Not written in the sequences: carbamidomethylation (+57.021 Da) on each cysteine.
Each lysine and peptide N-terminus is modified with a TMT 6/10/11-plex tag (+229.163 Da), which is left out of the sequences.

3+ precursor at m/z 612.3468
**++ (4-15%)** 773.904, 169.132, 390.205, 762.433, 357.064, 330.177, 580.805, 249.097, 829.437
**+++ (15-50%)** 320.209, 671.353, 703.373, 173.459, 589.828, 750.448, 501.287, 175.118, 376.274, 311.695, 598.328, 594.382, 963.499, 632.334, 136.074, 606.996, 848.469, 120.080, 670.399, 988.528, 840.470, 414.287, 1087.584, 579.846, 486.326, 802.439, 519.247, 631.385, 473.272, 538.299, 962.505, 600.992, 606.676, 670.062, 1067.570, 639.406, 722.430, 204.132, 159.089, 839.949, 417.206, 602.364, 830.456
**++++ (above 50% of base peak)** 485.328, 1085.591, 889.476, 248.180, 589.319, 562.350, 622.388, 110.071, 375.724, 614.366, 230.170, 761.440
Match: ALAHQPVSVAIEASGR
Probability correct: 99%
PTMs: only the fixed ones; Explained intensity: 44%; Backbone bonds with an ion: 12 of 15; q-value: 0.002; Source protein: Cysteine protease XCP1 (XCP1, O65493); Location: 262-277; Organism: Arabidopsis thaliana
Peak labels:
immonium H	110.071
y1	175.118
tag ion	230.170
b4++	311.695
b5++	375.724
y4	390.205
b2	414.287
b3	485.328
y5	519.247
y12-H2O++	598.328
b10++	602.364
parent-NH3+++	606.676
b4	622.388
y6	632.334
y7	703.373
b5	750.448
y8	802.439
b6-NH3	830.456
y9	889.476
y10	988.528
y11-H2O	1067.570
y11	1085.591

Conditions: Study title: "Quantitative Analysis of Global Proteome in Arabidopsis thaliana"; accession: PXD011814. The sample originates from Arabidopsis thaliana. The sample: material: seedling. The enzyme used for digestion was trypsin. Note that the data were acquired on Q Exactive with HCD fragmentation.